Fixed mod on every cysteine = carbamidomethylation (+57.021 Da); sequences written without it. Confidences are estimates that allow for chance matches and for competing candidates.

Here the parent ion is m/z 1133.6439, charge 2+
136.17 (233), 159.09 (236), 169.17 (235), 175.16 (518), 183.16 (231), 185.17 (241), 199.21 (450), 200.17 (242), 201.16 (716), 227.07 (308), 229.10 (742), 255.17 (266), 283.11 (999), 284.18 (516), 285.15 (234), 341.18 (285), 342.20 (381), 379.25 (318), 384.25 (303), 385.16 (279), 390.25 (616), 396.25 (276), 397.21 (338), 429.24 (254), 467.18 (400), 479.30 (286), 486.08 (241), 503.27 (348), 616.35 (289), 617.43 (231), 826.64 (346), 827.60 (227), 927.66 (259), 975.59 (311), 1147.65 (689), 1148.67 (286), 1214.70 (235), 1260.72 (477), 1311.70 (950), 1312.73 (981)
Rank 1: LLTPGQPVSIIGDTVTWTLVR
ID confidence: strong
PTMs: none
Theoretical neutral mass: 2265.2733 Da
Protein match: Lipoprotein signal peptidase (lspA, A0QX51)
Protein positions: 53-73
What each peak is: 159.09 is imm(W); 175.16 is y(1); 199.21 is a(2); 227.07 is b(2); 975.59 is y(8); 1147.65 is y(10); 1148.67 is y(10) 13C; 1260.72 is y(11)

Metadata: Biological source: Mycolicibacterium smegmatis. Conditions of this sample: material: whole cells; medium: Middlebrook 7H9; time: mid-exponential phase (OD600 0.8); genotype: wild type. Cleaved with trypsin. Measured on Orbitrap Fusion. Expect fragment mass errors of up to 0.5 m/z.